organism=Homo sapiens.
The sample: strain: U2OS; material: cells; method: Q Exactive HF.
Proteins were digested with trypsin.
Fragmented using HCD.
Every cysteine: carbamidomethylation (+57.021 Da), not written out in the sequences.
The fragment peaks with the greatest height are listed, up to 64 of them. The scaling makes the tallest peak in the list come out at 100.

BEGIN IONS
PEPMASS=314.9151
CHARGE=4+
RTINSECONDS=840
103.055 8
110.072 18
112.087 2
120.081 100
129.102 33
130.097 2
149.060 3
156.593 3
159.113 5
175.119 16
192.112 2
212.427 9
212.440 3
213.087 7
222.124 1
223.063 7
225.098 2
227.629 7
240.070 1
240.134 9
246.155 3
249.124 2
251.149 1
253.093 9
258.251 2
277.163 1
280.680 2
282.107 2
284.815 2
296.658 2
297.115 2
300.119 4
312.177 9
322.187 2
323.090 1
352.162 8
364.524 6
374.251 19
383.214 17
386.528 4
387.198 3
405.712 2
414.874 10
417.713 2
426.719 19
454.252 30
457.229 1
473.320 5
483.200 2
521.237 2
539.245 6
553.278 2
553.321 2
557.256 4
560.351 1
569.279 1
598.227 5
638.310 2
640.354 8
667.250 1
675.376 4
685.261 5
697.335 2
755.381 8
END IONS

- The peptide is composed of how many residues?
  11 residues in total.

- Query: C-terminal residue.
  The residue is arginine (R).

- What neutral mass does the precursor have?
  Multiplying (m/z − 1.00728) by 4 gives a neutral mass of 1255.631 Da.

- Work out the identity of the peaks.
  y1 +R 175.119, y2 +H 312.177, y2++ 156.593, y3 +A 383.214, y3++ 192.112, y4 +A 454.252, y4++ 227.629, y5 +V 553.321, y5++ 277.163, y6 +S 640.354, y7 +D 755.381, y8++ +P 426.719, y8+++ 284.815, y8-H2O++ 417.713, b3-H2O 387.198, a2 249.124, PD internal 213.087, PDS-H2O internal 282.107, PDS internal 300.119, immonium H 110.072, immonium R-NH3 112.087, immonium F 120.081

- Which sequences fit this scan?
  FEKPDSVAAHR (very high, 99%)

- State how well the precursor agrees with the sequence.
  The calculated m/z equals 314.9150; accordingly, the error equals +0.3 ppm.

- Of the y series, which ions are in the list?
  y1, y2, y3, y4, y5, y6, y7 and y8.